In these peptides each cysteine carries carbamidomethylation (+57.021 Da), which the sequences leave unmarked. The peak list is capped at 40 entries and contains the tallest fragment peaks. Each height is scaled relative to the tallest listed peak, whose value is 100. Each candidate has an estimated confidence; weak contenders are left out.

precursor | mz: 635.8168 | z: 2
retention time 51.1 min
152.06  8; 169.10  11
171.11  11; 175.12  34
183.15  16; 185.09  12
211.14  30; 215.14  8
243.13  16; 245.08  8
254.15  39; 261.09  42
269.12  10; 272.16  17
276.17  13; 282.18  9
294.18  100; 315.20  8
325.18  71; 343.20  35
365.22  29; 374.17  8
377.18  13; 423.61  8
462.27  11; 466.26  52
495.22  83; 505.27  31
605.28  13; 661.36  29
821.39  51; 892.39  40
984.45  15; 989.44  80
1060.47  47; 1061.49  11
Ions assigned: y1 at 175.12 | a2 at 183.15 | b2 at 211.14 | b3 at 282.18 | b5 at 466.26 | y9^2 at 495.22 | y5 at 605.28 | y8 at 892.39 | y9 at 989.44 | y10 at 1060.47
Rank 1: LPAPSEAACQAR [high, 90%]
Calculated monoisotopic mass: 1269.6136 Da
Mass error: +4.3 ppm
Cleavages seen: 6 of 11
Protein's organism: Ruegeria pomeroyi
Order not shown by the fragments: L1-P2, E6-A7, A8-A11

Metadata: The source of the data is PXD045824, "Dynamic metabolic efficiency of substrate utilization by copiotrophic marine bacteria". The study's record names Alteromonas macleodii and Ruegeria pomeroyi DSS-3. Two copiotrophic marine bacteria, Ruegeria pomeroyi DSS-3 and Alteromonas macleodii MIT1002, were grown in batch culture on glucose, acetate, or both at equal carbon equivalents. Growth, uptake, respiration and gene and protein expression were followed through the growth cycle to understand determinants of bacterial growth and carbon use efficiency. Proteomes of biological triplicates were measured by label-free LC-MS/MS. enzyme=trypsin. Data were collected on Orbitrap Fusion.